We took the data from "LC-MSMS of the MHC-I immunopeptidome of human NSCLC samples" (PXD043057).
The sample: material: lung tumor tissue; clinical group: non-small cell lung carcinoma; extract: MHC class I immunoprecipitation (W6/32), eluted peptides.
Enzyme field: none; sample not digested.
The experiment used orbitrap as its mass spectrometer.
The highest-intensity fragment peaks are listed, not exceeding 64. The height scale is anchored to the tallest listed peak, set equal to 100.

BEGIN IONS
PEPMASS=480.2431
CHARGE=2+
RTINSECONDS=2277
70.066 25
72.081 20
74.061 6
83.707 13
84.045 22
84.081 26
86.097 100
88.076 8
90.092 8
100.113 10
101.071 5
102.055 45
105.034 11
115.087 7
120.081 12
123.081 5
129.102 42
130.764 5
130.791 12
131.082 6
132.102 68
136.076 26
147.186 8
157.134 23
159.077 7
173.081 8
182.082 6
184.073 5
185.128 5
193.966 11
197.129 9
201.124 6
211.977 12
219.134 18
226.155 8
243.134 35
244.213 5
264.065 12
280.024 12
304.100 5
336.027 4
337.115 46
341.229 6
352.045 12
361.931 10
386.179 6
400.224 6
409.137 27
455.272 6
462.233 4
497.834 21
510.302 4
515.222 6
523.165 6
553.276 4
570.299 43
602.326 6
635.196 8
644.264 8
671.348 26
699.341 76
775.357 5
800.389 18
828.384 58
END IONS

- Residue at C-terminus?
  Leucine or isoleucine [L/I].

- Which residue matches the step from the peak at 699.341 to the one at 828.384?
  For a gap of 129.043, the match is glutamate (E), with residue mass 129.043.

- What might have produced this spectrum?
  1) AIRNDEEL, secure

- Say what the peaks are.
  - 84.045: Imm-E-H2O
- 86.097: Imm-L/I
- 102.055: Imm-E
- 132.102: y1+
- 157.134: a2+
- 185.128: b2+
- 219.134: b4-H2O++
- 243.134: y2-H2O+
- 341.229: b3+
- 386.179: int(RND)
- 455.272: b4+
- 515.222: int(RNDE)
- 553.276: b5-NH3+
- 570.299: b5+
- 671.348: a6+
- 699.341: b6+
- 775.357: y6+
- 800.389: a7+
- 828.384: b7+

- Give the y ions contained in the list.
  y1 and y6.